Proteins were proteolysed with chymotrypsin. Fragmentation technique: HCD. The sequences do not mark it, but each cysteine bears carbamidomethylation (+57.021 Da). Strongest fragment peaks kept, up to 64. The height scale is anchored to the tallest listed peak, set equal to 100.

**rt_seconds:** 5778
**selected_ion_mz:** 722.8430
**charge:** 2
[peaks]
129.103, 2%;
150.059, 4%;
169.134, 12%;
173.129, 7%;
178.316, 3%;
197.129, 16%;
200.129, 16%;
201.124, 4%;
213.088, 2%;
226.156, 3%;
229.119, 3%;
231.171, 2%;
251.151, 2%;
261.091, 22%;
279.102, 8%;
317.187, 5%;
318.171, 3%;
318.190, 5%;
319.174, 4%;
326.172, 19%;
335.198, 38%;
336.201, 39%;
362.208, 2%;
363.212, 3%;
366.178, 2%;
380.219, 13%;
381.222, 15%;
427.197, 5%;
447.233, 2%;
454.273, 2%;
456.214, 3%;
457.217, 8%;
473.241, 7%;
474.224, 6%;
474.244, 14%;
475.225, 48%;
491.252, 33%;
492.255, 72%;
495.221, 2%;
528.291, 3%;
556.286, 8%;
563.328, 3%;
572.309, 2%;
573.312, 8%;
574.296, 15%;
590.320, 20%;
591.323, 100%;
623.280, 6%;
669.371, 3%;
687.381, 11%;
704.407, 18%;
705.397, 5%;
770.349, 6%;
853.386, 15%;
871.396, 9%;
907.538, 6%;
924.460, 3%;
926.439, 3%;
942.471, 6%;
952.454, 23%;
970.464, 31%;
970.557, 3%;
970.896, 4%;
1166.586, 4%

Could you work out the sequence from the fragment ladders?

Neutral precursor mass: 1443.671 Da, from m/z 722.8430 at charge 2+.

y ions in order from the C-terminus, measured from water plus a proton (19.018):
y1 150.059: +131.041 = M
y2 279.102: +129.043 = E
y4 475.225: +196.123 = a gap that fits P + V (order open)
y5 574.296: +99.071 = V
From the final y ion to the full peptide (MH+): 870.38 = a gap, left open

In the b series, reading runs from the N-terminus and begins at a proton (1.007):
b2 251.151: +250.144 = a gap that fits H + L/I (order open)
b3 366.178: +115.027 = D
b4 495.221: +129.043 = E
b5 623.280: +128.059 = Q
b6 770.349: +147.069 = F
b7 871.396: +101.047 = T
b8 970.464: +99.068 = V
b10 1166.586: +196.122 = a gap that fits P + V (order open)
Whole peptide (MH+, less water) minus the last b ion: 260.08 = a gap that fits E + M (order open)

So far the sequence reads (250.144 Da)DEQFTV(196.122 Da)EM, with masses in place of the unread parts.

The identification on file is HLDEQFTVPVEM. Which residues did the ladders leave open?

- HL: calculated 250.143, observed 250.144
- PV: calculated 196.121, observed 196.122
Peptide mass: 1443.670 Da (calculated).

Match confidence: 99%
Fragment assignments:
150.06	y1+
251.15	b2+
261.09	y2-H2O+
279.10	y2+
326.17	internal PVE
366.18	b3+
427.20	b7-H2O++
457.22	y4-H2O+
475.23	y4+
495.22	b4+
556.29	y5-H2O+
574.30	y5+
623.28	b5+
770.35	b6+
853.39	b7-H2O+
871.40	b7+
942.47	a8+
952.45	b8-H2O+
970.46	b8+
1166.59	b10+